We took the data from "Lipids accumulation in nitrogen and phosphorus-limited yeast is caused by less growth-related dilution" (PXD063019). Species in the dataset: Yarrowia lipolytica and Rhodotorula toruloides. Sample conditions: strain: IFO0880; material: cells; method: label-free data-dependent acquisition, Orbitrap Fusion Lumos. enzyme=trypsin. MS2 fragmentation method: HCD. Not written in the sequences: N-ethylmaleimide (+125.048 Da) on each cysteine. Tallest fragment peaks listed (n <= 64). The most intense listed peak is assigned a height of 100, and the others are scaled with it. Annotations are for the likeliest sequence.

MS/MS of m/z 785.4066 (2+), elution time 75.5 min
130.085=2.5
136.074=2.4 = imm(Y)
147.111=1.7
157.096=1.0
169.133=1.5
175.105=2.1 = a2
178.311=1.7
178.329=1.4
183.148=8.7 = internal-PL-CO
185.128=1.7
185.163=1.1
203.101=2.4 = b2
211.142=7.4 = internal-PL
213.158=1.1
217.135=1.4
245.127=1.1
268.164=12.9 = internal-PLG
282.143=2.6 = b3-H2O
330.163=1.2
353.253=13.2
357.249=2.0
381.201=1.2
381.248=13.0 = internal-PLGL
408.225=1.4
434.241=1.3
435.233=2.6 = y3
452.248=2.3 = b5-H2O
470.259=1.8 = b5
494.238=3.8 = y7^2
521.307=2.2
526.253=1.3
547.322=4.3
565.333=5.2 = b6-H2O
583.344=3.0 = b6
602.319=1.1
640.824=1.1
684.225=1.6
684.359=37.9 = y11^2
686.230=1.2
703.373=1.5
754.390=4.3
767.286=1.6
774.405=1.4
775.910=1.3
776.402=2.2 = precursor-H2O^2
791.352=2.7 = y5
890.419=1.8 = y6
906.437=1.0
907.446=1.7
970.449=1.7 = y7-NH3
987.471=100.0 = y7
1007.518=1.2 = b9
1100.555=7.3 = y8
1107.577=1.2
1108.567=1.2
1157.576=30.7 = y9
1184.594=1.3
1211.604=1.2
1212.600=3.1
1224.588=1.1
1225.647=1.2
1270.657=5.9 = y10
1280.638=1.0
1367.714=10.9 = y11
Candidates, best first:
* TTPLGLPVCQPYR (0.99)
Mods: only the fixed ones
Chemical formula: C71H112N18O20S
Monoisotopic mass: 1568.8021 Da
Precursor error: -2.2 ppm
Backbone bonds with an ion: 9 of 12
Observed mass: 1568.799 Da
Specificity: one end was not made by the enzyme
Stretches of unproven order: P11-R13